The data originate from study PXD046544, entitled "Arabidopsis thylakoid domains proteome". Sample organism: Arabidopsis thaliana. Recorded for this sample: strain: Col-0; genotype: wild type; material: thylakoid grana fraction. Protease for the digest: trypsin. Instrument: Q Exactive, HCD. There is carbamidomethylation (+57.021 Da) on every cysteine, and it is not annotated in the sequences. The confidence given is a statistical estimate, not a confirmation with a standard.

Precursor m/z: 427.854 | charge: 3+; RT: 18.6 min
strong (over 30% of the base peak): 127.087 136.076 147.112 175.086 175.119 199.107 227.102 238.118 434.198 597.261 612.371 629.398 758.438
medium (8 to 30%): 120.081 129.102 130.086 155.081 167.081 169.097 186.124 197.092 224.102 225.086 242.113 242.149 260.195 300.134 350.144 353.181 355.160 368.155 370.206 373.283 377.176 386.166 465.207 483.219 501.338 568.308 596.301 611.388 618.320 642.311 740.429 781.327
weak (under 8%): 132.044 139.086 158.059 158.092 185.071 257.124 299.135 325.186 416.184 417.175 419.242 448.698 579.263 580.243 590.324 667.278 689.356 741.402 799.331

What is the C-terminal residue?
Arginine, written R.

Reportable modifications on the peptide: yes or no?
Yes. Modification list: oxidation on W7.

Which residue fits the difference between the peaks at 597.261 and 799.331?
For a gap of 202.070, the match is tryptophan (W) with oxidation, with residue mass 202.074.

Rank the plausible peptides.
GPSGSPW(ox)YGSDR, fairly confident

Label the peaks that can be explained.
127.087 a2 | 136.076 imm. Y | 155.081 b2 | 158.092 y1-NH3 | 175.119 y1 | 224.102 b3-H2O | 242.113 b3 | 299.135 b4 | 300.134 internal PW(ox) | 368.155 b5-H2O | 377.176 y3 | 386.166 b5 | 416.184 y4-H2O | 417.175 y4-NH3 | 434.198 y4 | 448.698 y7++ | 465.207 b6-H2O | 483.219 b6 | 597.261 y5 | 667.278 b7-H2O | 781.327 y6-H2O | 799.331 y6

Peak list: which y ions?
y1, y3, y4, y5, y6 and y7.